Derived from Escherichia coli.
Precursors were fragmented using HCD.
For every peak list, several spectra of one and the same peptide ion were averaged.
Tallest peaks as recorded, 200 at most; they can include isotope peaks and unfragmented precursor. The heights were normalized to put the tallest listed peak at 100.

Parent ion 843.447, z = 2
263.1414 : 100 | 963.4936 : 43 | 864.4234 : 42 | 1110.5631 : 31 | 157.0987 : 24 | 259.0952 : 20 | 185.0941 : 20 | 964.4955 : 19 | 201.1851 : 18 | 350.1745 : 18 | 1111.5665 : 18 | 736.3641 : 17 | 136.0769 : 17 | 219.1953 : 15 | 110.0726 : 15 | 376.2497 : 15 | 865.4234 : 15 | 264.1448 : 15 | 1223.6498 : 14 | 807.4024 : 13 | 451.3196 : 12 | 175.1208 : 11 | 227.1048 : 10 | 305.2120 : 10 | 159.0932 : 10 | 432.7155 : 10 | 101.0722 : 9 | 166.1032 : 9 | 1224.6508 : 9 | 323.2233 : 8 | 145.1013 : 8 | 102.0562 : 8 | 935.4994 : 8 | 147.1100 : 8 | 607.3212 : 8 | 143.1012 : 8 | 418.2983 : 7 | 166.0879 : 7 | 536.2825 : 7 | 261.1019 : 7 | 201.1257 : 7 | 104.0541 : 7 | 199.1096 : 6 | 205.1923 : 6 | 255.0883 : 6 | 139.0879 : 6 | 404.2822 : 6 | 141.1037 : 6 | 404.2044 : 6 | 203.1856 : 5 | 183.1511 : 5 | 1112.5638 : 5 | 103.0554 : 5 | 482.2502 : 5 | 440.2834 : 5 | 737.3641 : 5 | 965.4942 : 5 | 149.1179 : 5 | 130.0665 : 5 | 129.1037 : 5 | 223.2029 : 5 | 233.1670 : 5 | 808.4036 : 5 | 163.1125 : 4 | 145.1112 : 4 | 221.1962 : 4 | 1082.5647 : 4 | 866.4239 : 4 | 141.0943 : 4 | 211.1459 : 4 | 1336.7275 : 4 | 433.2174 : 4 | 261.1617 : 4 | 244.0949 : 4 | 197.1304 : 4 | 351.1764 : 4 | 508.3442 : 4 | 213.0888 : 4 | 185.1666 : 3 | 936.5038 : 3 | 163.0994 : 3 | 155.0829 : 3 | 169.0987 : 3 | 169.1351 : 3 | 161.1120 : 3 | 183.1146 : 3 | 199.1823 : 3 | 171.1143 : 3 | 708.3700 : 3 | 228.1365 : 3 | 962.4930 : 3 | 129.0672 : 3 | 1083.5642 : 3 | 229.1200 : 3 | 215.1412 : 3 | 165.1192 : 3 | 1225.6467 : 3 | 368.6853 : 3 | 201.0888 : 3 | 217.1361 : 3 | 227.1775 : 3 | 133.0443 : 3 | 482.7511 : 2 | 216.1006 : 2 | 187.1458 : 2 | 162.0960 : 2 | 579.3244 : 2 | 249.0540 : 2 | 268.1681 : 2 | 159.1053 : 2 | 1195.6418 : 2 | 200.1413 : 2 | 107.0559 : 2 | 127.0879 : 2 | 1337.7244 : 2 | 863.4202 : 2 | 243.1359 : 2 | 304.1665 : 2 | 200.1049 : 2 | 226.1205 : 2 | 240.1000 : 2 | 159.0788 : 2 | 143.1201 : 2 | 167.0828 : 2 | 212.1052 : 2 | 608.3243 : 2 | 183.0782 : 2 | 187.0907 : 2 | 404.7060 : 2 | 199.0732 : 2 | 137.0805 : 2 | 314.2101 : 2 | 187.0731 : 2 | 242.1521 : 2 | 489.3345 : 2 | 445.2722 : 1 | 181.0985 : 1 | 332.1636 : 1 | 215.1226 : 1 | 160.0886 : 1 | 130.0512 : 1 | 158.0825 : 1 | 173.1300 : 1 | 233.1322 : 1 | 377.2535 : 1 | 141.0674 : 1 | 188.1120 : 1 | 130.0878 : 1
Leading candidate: (itraq8)-AC(cam)AEAGVFLISPF
Match confidence: 0.99
Elemental formula: C71[13C]7H120N17[15N]O21S; Backbone bonds with an ion: 12 of 12
Interpreted peaks:
- y1, 166.09
- y2, 263.14
- y3, 350.17
- b1, 376.25
- b2, 536.28
- b3, 607.32
- b4, 736.36
- b5, 807.40
- b6, 864.42
- b7, 963.49
- b8, 1110.56
- b9, 1223.65
- b10, 1336.73
- y3-H2O, 332.16
- a3, 579.32
- a4, 708.37
- a7, 935.50
- a8, 1082.56
- a9, 1195.64
- int AGV, 228.14
- int GVF, 304.17
- int LIS, 314.21
- imm E, 102.06
- imm C(cam), 133.04
- intact tag, 305.21
- y2+i, 264.14
- y3+i, 351.18
- b1+i, 377.25
- b3+i, 608.32
- b4+i, 737.36
- b5+i, 808.40
- b6+i, 865.42
- b6+2i, 866.42
- a7+i, 936.50
- b7+i, 964.50
- b7+2i, 965.49
- a8+i, 1083.56
- b8+i, 1111.57
- b8+2i, 1112.56
- b9+i, 1224.65
- b9+2i, 1225.65
- b10+i, 1337.72